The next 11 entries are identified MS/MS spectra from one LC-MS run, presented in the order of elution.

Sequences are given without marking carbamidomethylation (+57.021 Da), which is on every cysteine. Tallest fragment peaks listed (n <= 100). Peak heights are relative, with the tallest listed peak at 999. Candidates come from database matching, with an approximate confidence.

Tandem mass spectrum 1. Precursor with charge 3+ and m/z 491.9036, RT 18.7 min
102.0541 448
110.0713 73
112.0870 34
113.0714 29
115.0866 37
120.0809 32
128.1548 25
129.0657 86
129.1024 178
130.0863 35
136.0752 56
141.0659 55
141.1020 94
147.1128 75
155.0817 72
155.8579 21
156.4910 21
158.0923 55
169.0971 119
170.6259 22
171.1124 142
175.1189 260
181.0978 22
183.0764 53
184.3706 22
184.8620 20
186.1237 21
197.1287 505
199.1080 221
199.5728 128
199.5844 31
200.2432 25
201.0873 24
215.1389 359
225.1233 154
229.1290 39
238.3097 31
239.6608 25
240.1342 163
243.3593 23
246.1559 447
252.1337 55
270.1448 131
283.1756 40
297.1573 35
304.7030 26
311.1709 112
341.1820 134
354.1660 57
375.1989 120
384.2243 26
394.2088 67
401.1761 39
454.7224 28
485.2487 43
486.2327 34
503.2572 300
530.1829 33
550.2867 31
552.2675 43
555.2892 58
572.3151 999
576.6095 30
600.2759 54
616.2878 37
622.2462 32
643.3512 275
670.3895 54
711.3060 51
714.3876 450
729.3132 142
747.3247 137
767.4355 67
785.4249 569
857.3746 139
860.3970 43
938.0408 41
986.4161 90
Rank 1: ELEAQREDQEAR (confidence 0.99)
Mods: none | Mass error: +2.3 ppm | Bond coverage: 6 of 11 | Precursor neutral mass: 1472.689 Da
Fragment annotation: a1 at 102.0541 | R-NH3 immonium at 112.0870 | y1-NH3 at 158.0923 | y1 at 175.1189 | a2 at 215.1389 | b2-H2O at 225.1233 | y2-NH3 at 229.1290 | y2 at 246.1559 | y4++ at 252.1337 | b3-H2O at 354.1660 | y3 at 375.1989 | internal-RED at 401.1761 | y4-H2O at 485.2487 | y4 at 503.2572 | y5-H2O at 600.2759 | y10++ at 616.2878 | y6-H2O at 729.3132 | y6 at 747.3247

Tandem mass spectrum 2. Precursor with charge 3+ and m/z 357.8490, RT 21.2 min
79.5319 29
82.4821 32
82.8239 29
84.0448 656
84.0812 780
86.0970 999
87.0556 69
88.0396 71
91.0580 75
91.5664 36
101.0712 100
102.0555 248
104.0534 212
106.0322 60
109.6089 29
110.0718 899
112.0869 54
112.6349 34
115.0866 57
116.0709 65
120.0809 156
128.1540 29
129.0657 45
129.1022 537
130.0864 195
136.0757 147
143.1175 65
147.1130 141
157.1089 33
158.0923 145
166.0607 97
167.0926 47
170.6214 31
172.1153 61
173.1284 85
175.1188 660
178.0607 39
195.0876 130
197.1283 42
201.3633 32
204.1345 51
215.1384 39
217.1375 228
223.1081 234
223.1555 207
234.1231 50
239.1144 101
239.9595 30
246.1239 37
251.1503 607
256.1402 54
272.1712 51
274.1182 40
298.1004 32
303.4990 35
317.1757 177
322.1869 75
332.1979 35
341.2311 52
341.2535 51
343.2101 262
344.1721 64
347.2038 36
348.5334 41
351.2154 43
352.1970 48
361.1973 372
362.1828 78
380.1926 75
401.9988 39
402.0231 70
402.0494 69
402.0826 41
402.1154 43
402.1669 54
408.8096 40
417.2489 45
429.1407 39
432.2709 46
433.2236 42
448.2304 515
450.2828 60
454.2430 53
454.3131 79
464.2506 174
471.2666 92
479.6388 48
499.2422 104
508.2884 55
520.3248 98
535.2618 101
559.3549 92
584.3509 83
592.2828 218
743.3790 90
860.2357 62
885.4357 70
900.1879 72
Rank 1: IHTQGSSWR (confidence 0.99)
Mods: none | Mass error: -0.5 ppm | Bond coverage: 7 of 8 | Species: Schistosoma mansoni | Precursor neutral mass: 1070.525 Da
Fragment annotation: Q-NH3 immonium at 84.0448 | L/I immonium at 86.0970 | Q immonium at 101.0712 | H immonium at 110.0718 | R-NH3 immonium at 112.0869 | y1-H2O at 157.1089 | y1-NH3 at 158.0923 | y1 at 175.1188 | a2 at 223.1555 | b2 at 251.1503 | y2-NH3 at 344.1721 | b3 at 352.1970 | y2 at 361.1973 | y3 at 448.2304 | y4 at 535.2618 | y5 at 592.2828

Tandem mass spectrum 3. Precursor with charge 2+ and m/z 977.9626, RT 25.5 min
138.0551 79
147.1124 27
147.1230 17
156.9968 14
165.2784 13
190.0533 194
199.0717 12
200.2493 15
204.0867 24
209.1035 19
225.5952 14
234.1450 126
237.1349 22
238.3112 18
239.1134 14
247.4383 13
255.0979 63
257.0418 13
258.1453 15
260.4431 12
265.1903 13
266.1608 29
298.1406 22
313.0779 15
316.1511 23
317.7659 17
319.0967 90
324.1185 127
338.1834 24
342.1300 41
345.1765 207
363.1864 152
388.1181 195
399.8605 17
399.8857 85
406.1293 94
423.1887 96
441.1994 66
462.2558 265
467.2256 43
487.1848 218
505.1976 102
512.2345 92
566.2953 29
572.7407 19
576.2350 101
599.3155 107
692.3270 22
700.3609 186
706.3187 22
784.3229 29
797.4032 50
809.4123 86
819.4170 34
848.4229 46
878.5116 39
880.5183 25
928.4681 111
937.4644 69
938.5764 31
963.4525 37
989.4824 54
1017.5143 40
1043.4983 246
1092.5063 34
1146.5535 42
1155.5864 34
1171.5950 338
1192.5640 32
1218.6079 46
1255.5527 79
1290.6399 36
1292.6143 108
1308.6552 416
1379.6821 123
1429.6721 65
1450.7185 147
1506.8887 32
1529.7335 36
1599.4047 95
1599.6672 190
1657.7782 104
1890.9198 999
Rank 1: (ac)-M(ox)ESVAAHKDEVTHVESK (confidence 0.99)
Mods: acetylation on the N-terminus and oxidation on M1 | Mass error: +0.2 ppm | Bond coverage: 15 of 16 | Precursor neutral mass: 1953.911 Da
Fragment annotation: y1 at 147.1124 | b1 at 190.0533 | internal-AH at 209.1035 | y2 at 234.1450 | internal-HV at 237.1349 | internal-TH at 239.1134 | b2-CH4SO at 255.0979 | internal-SVA at 258.1453 | internal-HK at 266.1608 | internal-ESV-H2O at 298.1406 | internal-ESV at 316.1511 | b2 at 319.0967 | internal-VTH at 338.1834 | b3-CH4SO at 342.1300 | y3-H2O at 345.1765 | y3 at 363.1864 | b3-H2O at 388.1181 | b3 at 406.1293 | b4-CH4SO at 441.1994 | y4 at 462.2558 | internal-EVTH at 467.2256 | b4-H2O at 487.1848 | b4 at 505.1976 | b5-CH4SO at 512.2345 | b5 at 576.2350 | y5 at 599.3155 | y6 at 700.3609 | b7 at 784.3229 | b8-CH4SO at 848.4229 | y8 at 928.4681 | b9-CH4SO at 963.4525 | y9 at 1043.4983 | y10 at 1171.5950 | b11 at 1255.5527 | y11-H2O at 1290.6399 | b12-CH4SO at 1292.6143 | y11 at 1308.6552 | y12 at 1379.6821 | b13-CH4SO at 1429.6721 | y13 at 1450.7185 | b15-CH4SO at 1657.7782

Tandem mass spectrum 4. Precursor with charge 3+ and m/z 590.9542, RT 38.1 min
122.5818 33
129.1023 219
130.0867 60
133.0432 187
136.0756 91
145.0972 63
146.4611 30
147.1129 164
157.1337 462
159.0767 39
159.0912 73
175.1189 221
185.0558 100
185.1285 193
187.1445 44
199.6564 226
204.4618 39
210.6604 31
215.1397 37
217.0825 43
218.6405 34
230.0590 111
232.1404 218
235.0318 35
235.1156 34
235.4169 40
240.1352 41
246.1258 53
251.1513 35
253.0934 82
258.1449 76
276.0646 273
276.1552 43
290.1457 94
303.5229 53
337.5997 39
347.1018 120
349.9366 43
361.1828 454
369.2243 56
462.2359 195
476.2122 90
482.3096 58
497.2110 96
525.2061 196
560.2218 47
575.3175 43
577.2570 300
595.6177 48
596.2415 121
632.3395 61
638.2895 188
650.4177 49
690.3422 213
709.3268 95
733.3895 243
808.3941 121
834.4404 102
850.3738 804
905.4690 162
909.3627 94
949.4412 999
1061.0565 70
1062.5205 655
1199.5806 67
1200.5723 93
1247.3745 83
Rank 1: IASGQDHLVCLTDEGR (confidence 0.99)
Mods: only the fixed ones | Mass error: +2.3 ppm | Bond coverage: 11 of 15 | Species: Schistosoma mansoni | Precursor neutral mass: 1769.841 Da
Fragment annotation: C(cam) immonium at 133.0432 | a2 at 157.1337 | internal-AS at 159.0767 | y1 at 175.1189 | b2 at 185.1285 | internal-LT-CO at 187.1445 | internal-LT at 215.1397 | internal-TD at 217.0825 | y2 at 232.1404 | internal-HL at 251.1513 | internal-DH at 253.0934 | y3 at 361.1828 | y4 at 476.2122 | y5 at 577.2570 | y6 at 690.3422 | b7 at 709.3268 | y7 at 850.3738 | y8 at 949.4412 | y9 at 1062.5205 | y10 at 1199.5806

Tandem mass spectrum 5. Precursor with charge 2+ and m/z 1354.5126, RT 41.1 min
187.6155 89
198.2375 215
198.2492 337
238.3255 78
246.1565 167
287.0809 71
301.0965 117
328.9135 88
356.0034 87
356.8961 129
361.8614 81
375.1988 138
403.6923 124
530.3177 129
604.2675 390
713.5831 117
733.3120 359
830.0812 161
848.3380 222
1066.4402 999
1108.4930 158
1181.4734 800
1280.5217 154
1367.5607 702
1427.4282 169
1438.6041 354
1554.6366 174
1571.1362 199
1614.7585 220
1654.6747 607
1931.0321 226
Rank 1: GCCGTTCEQTDASVDAFDENDEAR (confidence 0.90)
Mods: only the fixed ones | Mass error: +1.4 ppm | Bond coverage: 11 of 23 | Species: Schistosoma mansoni | Precursor neutral mass: 2707.011 Da
Fragment annotation: y2 at 246.1565 | y3 at 375.1988 | y5 at 604.2675 | y6 at 733.3120 | y7 at 848.3380 | y9 at 1066.4402 | y10 at 1181.4734 | y11 at 1280.5217 | y12 at 1367.5607 | y13 at 1438.6041 | y15 at 1654.6747

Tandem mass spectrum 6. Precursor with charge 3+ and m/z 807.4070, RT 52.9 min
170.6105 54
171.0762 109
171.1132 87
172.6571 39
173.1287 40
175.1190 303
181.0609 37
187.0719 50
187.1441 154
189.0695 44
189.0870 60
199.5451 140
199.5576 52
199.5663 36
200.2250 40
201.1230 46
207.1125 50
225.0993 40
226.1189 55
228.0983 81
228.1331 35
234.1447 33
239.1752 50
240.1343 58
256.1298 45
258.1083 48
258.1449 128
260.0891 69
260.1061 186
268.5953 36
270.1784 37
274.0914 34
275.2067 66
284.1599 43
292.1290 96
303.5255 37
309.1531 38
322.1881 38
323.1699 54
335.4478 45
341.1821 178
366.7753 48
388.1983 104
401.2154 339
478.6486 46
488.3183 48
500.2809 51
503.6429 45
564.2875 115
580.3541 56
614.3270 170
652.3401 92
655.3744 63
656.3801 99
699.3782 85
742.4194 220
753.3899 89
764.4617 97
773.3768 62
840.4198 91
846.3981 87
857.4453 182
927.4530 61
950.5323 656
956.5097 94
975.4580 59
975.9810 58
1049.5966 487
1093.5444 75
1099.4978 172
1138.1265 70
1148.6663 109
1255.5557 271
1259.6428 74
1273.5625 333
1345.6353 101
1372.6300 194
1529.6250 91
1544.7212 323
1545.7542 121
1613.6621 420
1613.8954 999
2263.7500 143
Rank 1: IGSTLSGLFGGGDSTNVDKNVPER (confidence 0.90)
Mods: none | Mass error: +0.5 ppm | Bond coverage: 11 of 23 | Precursor neutral mass: 2419.199 Da
Fragment annotation: b2 at 171.1132 | y1 at 175.1190 | b3-H2O at 240.1343 | b3 at 258.1449 | internal-GDS at 260.0891 | b4-H2O at 341.1821 | y3 at 401.2154 | y4 at 500.2809 | y5 at 614.3270 | y6 at 742.4194 | y7-NH3 at 840.4198 | y16++ at 846.3981 | y7 at 857.4453 | y8 at 956.5097 | y15 at 1544.7212 | b17-H2O at 1545.7542

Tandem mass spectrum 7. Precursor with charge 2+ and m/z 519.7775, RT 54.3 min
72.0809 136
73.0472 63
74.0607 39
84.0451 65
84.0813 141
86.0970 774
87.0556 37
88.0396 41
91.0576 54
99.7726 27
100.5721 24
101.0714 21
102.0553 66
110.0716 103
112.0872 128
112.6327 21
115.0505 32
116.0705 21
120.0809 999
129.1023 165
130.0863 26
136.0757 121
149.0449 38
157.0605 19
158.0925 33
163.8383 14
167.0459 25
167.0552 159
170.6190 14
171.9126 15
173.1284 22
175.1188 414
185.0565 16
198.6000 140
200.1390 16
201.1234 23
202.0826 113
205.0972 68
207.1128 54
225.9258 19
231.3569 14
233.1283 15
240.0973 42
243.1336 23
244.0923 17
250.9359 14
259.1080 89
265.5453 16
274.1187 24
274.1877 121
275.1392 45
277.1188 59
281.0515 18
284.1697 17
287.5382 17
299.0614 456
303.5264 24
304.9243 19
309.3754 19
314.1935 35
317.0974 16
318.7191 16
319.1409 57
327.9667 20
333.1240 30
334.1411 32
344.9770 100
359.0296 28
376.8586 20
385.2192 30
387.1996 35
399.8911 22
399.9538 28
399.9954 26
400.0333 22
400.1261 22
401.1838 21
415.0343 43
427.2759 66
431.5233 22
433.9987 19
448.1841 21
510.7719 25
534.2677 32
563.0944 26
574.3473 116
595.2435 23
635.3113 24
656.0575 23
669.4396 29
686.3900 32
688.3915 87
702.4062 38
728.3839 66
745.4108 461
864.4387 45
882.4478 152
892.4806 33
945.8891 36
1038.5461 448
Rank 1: (ac)-SFGNFLRR (confidence 0.99)
Mods: acetylation on the N-terminus | Mass error: -0.2 ppm | Bond coverage: 4 of 7 | Species: Schistosoma mansoni | Precursor neutral mass: 1037.540 Da
Fragment annotation: L/I immonium at 86.0970 | N immonium at 87.0556 | a1 at 102.0553 | R-NH3 immonium at 112.0872 | F immonium at 120.0809 | y1-NH3 at 158.0925 | y1 at 175.1188 | internal-FG at 205.0972 | b2-H2O at 259.1080 | b2 at 277.1188 | y2-NH3 at 314.1935 | internal-FGN at 319.1409 | b3 at 334.1411 | y3-NH3 at 427.2759 | b4 at 448.1841 | precursor-H2O++ at 510.7719 | y4-NH3 at 574.3473 | y5-NH3 at 688.3915 | y6-NH3 at 745.4108 | b7 at 864.4387 | y7-NH3 at 892.4806 | precursor at 1038.5461

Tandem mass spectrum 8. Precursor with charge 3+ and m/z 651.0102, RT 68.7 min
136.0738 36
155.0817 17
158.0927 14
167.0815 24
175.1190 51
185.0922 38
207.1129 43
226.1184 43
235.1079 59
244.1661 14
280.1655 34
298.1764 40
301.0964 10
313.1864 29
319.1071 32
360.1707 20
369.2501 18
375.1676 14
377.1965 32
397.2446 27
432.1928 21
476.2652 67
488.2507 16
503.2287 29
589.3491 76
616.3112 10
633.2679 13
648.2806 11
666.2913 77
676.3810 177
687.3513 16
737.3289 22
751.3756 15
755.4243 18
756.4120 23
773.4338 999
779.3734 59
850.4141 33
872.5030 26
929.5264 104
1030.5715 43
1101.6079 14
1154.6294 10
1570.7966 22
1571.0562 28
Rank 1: YAICSAIAATGVPSLVMAR (confidence 0.99)
Mods: only the fixed ones | Mass error: +1.1 ppm | Bond coverage: 13 of 18 | Precursor neutral mass: 1950.009 Da
Fragment annotation: Y immonium at 136.0738 | y1-NH3 at 158.0927 | internal-PS-H2O at 167.0815 | y1 at 175.1190 | internal-PS at 185.0922 | a2 at 207.1129 | b2 at 235.1079 | internal-PSL-H2O at 280.1655 | internal-PSL at 298.1764 | internal-CSA-H2O at 301.0964 | internal-CSA at 319.1071 | y3-NH3 at 360.1707 | y3 at 377.1965 | internal-VPSL at 397.2446 | internal-AICS at 432.1928 | y4 at 476.2652 | y5 at 589.3491 | b6-H2O at 648.2806 | b6 at 666.2913 | y6 at 676.3810 | a7 at 751.3756 | y7-H2O at 755.4243 | y7-NH3 at 756.4120 | y7 at 773.4338 | b7 at 779.3734 | b8 at 850.4141 | y8 at 872.5030 | y9 at 929.5264 | y10 at 1030.5715 | y11 at 1101.6079 | y12-H2O at 1154.6294

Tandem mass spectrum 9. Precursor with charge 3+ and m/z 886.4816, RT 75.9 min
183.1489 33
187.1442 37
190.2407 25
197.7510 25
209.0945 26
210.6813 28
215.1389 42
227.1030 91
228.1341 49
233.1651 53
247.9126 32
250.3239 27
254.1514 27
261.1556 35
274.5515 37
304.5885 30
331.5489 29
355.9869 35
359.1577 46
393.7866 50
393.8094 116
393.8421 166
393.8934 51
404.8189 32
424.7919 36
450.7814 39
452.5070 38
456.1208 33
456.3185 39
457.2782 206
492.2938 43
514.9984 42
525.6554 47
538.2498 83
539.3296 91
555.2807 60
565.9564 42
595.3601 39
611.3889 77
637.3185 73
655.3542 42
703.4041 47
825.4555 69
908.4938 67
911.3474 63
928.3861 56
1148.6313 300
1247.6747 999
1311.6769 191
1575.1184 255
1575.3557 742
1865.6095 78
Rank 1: AALNKLPPVDEVVPEIM(ox)VAYFGLR (confidence 0.90)
Mods: oxidation on M17 | Mass error: -2.6 ppm | Bond coverage: 6 of 23 | Species: Schistosoma mansoni | Precursor neutral mass: 2656.423 Da
Fragment annotation: y4 at 492.2938 | internal-PPVDE at 538.2498 | b6 at 611.3889 | internal-PPVDEV at 637.3185 | y5 at 655.3542 | y7 at 825.4555 | b17-NH3++ at 908.4938 | b11 at 1148.6313 | y11-CH4SO at 1247.6747 | y11 at 1311.6769

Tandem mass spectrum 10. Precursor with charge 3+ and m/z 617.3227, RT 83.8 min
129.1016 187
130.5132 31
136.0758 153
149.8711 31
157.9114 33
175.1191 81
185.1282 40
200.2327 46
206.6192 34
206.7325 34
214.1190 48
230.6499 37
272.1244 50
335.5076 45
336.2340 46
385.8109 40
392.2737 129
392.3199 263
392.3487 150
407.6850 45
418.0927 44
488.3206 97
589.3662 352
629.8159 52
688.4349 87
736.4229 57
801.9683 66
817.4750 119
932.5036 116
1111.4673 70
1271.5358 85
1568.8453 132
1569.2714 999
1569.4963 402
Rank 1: AAEVYEAAIDEVTSILR (confidence 0.90)
Mods: none | Mass error: -0.3 ppm | Bond coverage: 7 of 16 | Species: Schistosoma mansoni | Precursor neutral mass: 1848.946 Da
Fragment annotation: Y immonium at 136.0758 | y1 at 175.1191 | b3 at 272.1244 | y4 at 488.3206 | y5 at 589.3662 | y6 at 688.4349 | y7 at 817.4750 | y8 at 932.5036

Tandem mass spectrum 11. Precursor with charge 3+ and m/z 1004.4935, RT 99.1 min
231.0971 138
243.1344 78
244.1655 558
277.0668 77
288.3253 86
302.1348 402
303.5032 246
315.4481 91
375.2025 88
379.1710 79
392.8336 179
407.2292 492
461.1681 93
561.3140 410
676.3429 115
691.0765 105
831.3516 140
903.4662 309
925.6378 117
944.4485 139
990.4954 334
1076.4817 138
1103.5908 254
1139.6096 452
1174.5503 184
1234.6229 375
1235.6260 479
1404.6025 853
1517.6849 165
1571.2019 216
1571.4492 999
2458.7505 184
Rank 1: TEAIFTDVDTSVGEAQIMLSNIDSWLR (confidence 0.90)
Mods: none | Mass error: -0.2 ppm | Bond coverage: 8 of 26 | Species: Schistosoma mansoni | Precursor neutral mass: 3010.459 Da
Fragment annotation: b2 at 231.0971 | b3 at 302.1348 | y4 at 561.3140 | y5 at 676.3429 | y7 at 903.4662 | y8 at 990.4954 | y9 at 1103.5908 | y10 at 1234.6229 | y10 isotope at 1235.6260

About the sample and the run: Origin (species): Schistosoma mansoni. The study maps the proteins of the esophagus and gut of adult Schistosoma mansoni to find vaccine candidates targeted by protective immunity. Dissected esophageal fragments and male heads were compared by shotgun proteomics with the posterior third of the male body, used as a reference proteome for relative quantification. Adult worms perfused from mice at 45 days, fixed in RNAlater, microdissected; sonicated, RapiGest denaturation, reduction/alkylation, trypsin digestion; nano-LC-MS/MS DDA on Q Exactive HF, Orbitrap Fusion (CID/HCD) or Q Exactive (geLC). Experimental condition: material: esophageal fragment; time: adult, 45 days after mouse infection. Proteolysis was carried out with trypsin.